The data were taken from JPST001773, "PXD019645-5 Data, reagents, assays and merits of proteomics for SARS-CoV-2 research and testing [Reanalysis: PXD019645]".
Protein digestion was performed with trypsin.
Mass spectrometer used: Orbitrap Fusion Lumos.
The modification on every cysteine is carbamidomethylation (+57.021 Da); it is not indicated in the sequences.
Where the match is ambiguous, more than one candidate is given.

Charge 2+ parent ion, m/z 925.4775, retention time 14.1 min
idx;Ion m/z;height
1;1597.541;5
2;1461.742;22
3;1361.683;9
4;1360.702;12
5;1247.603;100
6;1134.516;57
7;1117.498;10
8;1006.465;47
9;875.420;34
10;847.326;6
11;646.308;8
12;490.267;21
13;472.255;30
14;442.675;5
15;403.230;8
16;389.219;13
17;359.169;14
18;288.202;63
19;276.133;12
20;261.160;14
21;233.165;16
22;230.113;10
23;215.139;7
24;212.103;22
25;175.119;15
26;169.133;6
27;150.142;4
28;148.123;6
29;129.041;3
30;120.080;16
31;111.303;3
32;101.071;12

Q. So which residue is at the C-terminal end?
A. Arginine, written R.

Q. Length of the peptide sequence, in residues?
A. Its length is 15 residues.

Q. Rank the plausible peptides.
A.
* LFQTIIQMTQNEDLR | 99%

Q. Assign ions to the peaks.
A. {"y10": 1247.603, "y2": 288.202, "y9": 1134.516, "y8": 1006.465, "y7": 875.420, "b4-H2O": 472.255, "QT-H2O internal": 212.103, "y12": 1461.742, "b4": 490.267, "a2": 233.165, "Imm-F": 120.080, "y1": 175.119, "b2": 261.160, "b3": 389.219, "FQ internal": 276.133, "Imm-Q": 101.071, "y11": 1360.702, "QT internal": 230.113, "y9-NH3": 1117.498, "y3": 403.230, "y5": 646.308, "TI internal": 215.139}